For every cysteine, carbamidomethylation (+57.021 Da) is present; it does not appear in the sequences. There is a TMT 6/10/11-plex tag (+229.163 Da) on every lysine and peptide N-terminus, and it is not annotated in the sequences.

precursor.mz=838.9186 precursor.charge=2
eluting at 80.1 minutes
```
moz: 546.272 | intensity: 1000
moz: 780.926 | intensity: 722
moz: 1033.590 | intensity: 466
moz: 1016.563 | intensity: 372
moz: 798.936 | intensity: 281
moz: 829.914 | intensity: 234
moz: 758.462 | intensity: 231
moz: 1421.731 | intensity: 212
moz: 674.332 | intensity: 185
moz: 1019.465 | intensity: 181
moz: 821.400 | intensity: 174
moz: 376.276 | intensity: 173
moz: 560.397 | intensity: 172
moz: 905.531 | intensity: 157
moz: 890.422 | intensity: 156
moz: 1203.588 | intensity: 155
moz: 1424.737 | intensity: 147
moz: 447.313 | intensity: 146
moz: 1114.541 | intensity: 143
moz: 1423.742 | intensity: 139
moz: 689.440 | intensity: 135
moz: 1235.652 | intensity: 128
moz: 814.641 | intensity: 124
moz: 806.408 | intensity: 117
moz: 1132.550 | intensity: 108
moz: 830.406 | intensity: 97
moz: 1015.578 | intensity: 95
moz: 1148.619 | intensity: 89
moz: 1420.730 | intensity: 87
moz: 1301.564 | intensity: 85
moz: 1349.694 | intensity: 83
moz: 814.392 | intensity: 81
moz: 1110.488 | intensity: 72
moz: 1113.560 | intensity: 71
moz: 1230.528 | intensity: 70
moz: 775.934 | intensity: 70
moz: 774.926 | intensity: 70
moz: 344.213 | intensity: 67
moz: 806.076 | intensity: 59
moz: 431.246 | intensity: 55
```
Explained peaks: 376.276 is y1 +K; 447.313 is y2 +A; 560.397 is y3 +L; 689.440 is y4 +E; 344.213 is b1 +N; 431.246 is b2 +S; 546.272 is b3 +D; 674.332 is b4 +Q; 821.400 is b5 +F; 1230.528 is b8 +S(ph)EL; 1301.564 is b9 +A; 758.462 is y5-H3PO4; 905.531 is y6-H3PO4; 1033.590 is y7-H3PO4; 1113.560 is y7-H2O; 1114.541 is y7-NH3; 1148.619 is y8-H3PO4; 1235.652 is y9-H3PO4; 890.422 is b6-H3PO4; 1019.465 is b7-H3PO4; 1132.550 is b8-H3PO4; 1203.588 is b9-H3PO4; 829.914 is p-H2O^2+; 830.406 is p-NH3^2+
Candidates, best first:
1) NSDQFS(ph)ELAK (confidence 0.99)
Chemical formula: C64[13C]8H116N15[15N]2O26P | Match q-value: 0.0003 | Protein: Protein phosphatase PPM6, putative (PF3D7_1309200, Q8IEM2) | Organism: Plasmodium falciparum | Measured neutral mass: 1675.823 Da

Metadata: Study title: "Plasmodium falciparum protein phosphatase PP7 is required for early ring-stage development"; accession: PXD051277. The sample derives from Plasmodium falciparum 3D7. The study examines the role of the calcium-dependent phosphatase PP7 in asexual blood-stage Plasmodium falciparum using a rapamycin-inducible DiCre gene disruption line. Schizonts from vehicle (DMSO) and rapamycin-treated PP7-HA:loxP parasites (five replicates each) were pooled into one TMT10plex set for phosphoproteomics, so each run mixes both conditions. Conditions of this sample: strain: 3D7 DiCre PP7-HA:loxP; material: schizonts (saponin-lysed parasite pellet); medium: RPMI 1640 with Albumax II in human erythrocytes; extract: SMOAC phosphopeptide enrichment, basic reversed-phase fractionation; tmt channels: vehicle (DMSO) vs rapamycin-induced PP7 disruption, 5 each; fraction: fraction 4. The digest was prepared with trypsin. Instrument: Orbitrap Eclipse (fragmentation by CID).